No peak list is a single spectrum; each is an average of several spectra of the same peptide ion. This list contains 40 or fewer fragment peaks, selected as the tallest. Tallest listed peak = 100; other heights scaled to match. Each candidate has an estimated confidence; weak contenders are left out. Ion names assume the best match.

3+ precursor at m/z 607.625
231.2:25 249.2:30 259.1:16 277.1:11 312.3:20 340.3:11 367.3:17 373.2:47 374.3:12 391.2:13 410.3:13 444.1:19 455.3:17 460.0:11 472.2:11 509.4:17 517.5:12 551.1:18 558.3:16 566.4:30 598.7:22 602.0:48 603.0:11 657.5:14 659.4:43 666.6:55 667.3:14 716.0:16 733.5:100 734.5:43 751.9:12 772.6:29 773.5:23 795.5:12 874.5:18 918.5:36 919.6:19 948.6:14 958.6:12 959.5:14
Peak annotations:
y5 558.3
y6 659.4
y7 772.6
y8 958.6
precursor-H2O^3+ 602.0
Putative peptide: TAMASGESQWITSPQAR - probable
Bond coverage: 4 of 16
Taxon: Escherichia coli
Order not shown by the fragments: T1-Q9, S13-R17

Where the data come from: Source species: Escherichia coli. The peptide ions were fragmented by HCD. Expect fragment mass errors of up to 0.5 m/z.